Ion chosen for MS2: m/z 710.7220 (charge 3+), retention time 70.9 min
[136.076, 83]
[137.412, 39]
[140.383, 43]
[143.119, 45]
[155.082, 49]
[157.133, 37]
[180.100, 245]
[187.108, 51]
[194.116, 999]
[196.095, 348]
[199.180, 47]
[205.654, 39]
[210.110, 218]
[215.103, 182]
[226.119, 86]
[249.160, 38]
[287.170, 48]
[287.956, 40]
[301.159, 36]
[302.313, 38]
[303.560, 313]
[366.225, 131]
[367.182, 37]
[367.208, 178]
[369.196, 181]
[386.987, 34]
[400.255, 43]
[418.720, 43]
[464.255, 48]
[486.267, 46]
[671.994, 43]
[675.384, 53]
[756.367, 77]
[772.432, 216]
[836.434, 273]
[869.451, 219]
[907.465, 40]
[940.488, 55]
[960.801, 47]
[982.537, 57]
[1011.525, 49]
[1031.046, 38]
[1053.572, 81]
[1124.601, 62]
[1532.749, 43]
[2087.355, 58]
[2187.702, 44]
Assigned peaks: y4 at 464.255 | y8 at 836.434 | y8 2+ at 418.720 | y9 at 907.465 | b6 at 756.367 | b7 at 869.451 | b8 at 982.537 | b9 at 1053.572 | b10 at 1124.601 | y3-CH4SO at 287.170 | y4-CH4SO at 400.255 | y7-CH4SO at 675.384 | y8-CH4SO at 772.432 | a2 at 249.160 | imm Y at 136.076
Candidate sequences:
1) LYLDHNLIAAVAPGAFLGM[Oxidation]K (0.90)
Molecular formula: C99H156N24O26S
Calculated mass: 2129.1343 Da
Precursor mass error: +4.6 ppm
Backbone bonds with an ion: 8 of 19
From protein: Insulin-like growth factor-binding protein complex acid labile subunit (IGFALS, A0A3Q2LBE4)
Residues: 485-504
Species: Equus caballus
Precursor neutral mass: 2129.144 Da
Stretches of unproven order: L1-N6, P13-F16, L17-K20

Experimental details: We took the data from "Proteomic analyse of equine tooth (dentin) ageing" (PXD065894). This sample is of Equus caballus origin. Protein cleavage by trypsin. MS used: Q Exactive HF.